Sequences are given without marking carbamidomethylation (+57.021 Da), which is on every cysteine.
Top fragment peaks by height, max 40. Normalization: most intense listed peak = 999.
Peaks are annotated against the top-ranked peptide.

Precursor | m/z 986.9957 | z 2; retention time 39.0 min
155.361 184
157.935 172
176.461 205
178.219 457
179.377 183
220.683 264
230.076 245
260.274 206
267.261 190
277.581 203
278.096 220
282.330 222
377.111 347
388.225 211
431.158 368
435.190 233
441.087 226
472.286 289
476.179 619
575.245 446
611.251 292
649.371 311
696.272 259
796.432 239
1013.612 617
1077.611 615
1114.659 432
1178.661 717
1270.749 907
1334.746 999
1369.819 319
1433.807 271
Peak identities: 649.371 [y5], 796.432 [y6 +F], 1077.611 [y9 +PAL], 1178.661 [y10 +T], 1334.746 [y12 +GV], 1433.807 [y13 +V], 230.076 [b3 +GDG], 377.111 [b4 +M[Oxidation]], 696.272 [b7 +YVG], 472.286 [y4-CH4SO], 1013.612 [y9-CH4SO], 1114.659 [y10-CH4SO], 1270.749 [y12-CH4SO], 1369.819 [y13-CH4SO], 476.179 [b5-CH4SO], 575.245 [b6-CH4SO]
Proposed sequence: GDGM[Oxidation]YVGVTPALFINM[Oxidation]KK
P(correct): 99%
Other possibilities: none close
Modifications: oxidation on M4 and oxidation on M16 | Monoisotopic mass: 1971.9798 Da | Bonds covered: 9 of 17 | Protein match: Outer membrane protein beta-barrel domain-containing protein (Fjoh_1517, A5FJR6) | Neutral mass: 1971.977 Da | Stretches of unproven order: G1-G3, P10-L12, I14-K18

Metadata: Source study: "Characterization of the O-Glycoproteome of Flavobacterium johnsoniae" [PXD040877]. Sample from Flavobacterium johnsoniae UW101. Conditions of this sample: strain: UW101; extract: SDS-PAGE gel bands, trypsin digest. The digest was prepared with trypsin. Spectra from Orbitrap Fusion Lumos.